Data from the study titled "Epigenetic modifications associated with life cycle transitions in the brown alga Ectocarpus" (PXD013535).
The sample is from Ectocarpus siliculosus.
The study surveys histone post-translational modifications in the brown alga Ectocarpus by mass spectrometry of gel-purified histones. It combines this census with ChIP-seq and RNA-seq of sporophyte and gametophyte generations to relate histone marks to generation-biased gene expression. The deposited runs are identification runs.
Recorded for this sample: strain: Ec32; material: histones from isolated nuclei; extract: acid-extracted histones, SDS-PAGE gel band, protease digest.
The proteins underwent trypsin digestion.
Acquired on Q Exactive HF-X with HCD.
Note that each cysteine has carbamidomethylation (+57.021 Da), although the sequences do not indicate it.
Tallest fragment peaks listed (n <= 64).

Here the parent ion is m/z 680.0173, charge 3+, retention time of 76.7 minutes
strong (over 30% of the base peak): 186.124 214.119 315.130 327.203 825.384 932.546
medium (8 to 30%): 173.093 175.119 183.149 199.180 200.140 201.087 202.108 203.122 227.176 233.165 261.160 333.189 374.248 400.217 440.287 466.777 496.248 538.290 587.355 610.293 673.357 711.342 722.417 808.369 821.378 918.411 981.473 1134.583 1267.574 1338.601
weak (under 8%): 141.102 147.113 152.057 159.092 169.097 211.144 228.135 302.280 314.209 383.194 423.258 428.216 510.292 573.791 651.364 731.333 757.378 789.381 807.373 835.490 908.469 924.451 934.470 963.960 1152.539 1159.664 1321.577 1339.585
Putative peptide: NVILFIADGNGVNTNYGTR (near certain, 99%)
PTMs: none | Chemical formula: C89H140N26O29 | Theoretical neutral mass: 2037.0280 Da | Mass error: +1.0 ppm | Matched intensity: 38% | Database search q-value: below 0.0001 | Source protein: alkaline phosphatase (Esi_0002_0097, D7FQ12) | Position in protein: 48-66 | Organism: Ectocarpus siliculosus
What each peak is: [(175.119, "y1"), (333.189, "y3"), (496.248, "y4"), (610.293, "y5"), (711.342, "y6"), (825.384, "y7"), (924.451, "y8"), (981.473, "y9"), (1152.539, "y11"), (1267.574, "y12"), (1338.601, "y13"), (214.119, "b2"), (327.203, "b3"), (440.287, "b4"), (587.355, "b5"), (807.373, "y7-H2O"), (1321.577, "y13-NH3"), (423.258, "b4-NH3"), (186.124, "a2")]